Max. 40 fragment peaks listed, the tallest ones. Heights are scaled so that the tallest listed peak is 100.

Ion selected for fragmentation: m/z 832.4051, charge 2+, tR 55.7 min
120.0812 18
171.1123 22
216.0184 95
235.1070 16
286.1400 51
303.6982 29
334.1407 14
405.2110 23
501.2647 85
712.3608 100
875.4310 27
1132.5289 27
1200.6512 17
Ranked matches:
- VADFVEQYPNPEQK: 90%
Modifications: none
Formula: C75H110N18O25
Calculated monoisotopic mass: 1662.7890 Da
Precursor mass error: +4.0 ppm
Intensity explained: 66%
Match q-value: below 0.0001
Species: Streptococcus mutans
Residues the ladder does not order: V1-A2, F4-V5, E6-Q7, P9-N10, P11-K14
Fragment ions: 120.0812 immonium F; 171.1123 b2; 286.1400 b3; 334.1407 internal ADF; 501.2647 y4; 712.3608 y6; 875.4310 y7; 1132.5289 y9

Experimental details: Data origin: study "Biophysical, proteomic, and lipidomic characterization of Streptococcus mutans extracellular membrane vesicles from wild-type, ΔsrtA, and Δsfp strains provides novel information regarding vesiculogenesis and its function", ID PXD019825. Derived from Streptococcus mutans serotype C. The sample: material: cytoplasmic membrane; medium: Terleckyj defined medium; genotype: srtA deletion. Enzyme used for proteolysis: trypsin. Run on Q Exactive HF.